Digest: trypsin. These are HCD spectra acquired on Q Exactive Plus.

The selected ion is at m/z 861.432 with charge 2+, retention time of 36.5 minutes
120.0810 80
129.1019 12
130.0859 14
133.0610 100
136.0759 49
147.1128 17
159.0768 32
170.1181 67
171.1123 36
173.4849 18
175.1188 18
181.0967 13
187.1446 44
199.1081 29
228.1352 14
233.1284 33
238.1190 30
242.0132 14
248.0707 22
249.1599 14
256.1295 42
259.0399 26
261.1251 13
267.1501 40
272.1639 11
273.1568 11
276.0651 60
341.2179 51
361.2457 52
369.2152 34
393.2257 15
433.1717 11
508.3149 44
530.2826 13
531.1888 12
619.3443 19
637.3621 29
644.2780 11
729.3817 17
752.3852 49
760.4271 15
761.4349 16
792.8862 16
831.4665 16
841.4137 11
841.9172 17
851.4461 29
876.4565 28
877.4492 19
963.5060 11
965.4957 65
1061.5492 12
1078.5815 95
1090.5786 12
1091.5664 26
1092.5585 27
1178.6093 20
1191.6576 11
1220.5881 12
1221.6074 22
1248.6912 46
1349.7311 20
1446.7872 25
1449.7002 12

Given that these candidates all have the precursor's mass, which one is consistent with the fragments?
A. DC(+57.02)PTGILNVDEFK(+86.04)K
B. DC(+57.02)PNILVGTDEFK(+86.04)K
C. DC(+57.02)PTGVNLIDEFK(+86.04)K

Which one? A, DC(+57.02)PTGILNVDEFK(+86.04)K.

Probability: 0.90
Labelled peaks:
147.1128,y(1)
361.2457,y(2)
508.3149,y(3)
637.3621,y(4)
752.3852,y(5)
851.4461,y(6)
965.4957,y(7)
1078.5815,y(8)
1191.6576,y(9)
1248.6912,y(10)
1349.7311,y(11)
1446.7872,y(12)
276.0651,b(2)
531.1888,b(5)
644.2780,b(6)
129.1019,y(1)-H2O
130.0859,y(1)-NH3
619.3443,y(4)-H2O
1061.5492,y(8)-NH3
248.0707,a(2)
238.1190,int. PTG-H2O
256.1295,int. PTG
272.1639,int. TGI
341.2179,int. ILN
369.2152,int. PTGI
120.0810,immonium F